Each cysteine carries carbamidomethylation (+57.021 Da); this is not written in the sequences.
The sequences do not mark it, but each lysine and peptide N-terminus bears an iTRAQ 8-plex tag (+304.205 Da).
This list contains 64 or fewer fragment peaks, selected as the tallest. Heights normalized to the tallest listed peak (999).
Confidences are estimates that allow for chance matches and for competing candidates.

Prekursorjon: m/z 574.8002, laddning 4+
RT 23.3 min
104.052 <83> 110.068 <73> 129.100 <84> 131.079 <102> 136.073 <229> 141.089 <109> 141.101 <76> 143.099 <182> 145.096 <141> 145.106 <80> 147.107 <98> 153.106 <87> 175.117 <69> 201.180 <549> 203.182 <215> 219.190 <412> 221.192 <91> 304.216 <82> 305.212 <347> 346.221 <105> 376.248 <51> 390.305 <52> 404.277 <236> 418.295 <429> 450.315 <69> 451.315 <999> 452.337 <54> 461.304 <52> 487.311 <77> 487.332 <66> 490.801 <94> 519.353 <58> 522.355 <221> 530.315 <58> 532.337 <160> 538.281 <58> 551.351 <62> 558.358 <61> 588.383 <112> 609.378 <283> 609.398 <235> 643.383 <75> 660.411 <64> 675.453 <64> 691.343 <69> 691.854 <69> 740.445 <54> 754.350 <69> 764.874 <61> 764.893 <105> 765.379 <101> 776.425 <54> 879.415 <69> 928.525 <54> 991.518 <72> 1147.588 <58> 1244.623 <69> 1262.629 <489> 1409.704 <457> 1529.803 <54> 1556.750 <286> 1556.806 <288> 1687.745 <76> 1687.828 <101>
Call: INQDTDRDFFMSAK
Estimated probability: 99%
Molecular formula: C86[13C]14H158N26[15N]2O31S
Matched intensity: 45%
Cleavages seen: 11 of 13
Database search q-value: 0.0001
Observed mass: 2295.172 Da
Residues whose order the peaks leave open: D4-D6
Fragment annotation: imm(M) = 104.052 | intact tag = 305.212 | a1 = 390.305 | b1 = 418.295 | y1 = 451.315 | y2 = 522.355 | b2 = 532.337 | y3 = 609.378 | b3-NH3 = 643.383 | b3 = 660.411 | b12-NH3 2+ = 879.415 | b6 = 991.518 | b7 = 1147.588 | b8-H2O = 1244.623 | b8 = 1262.629 | b9 = 1409.704 | b10 = 1556.750 | b11 = 1687.828

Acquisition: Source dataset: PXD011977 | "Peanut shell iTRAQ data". Taxonomy: Arachis hypogaea. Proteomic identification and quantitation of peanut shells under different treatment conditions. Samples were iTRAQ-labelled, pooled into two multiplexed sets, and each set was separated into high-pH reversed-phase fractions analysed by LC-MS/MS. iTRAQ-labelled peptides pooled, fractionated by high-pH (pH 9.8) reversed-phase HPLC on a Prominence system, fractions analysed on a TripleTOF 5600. The sample: run type: fraction series; material: shell; extract: high-pH reversed-phase peptide fraction; itraq channels: mixed treatment conditions. Digested with trypsin. The experiment used TripleTOF 5600 as its mass spectrometer.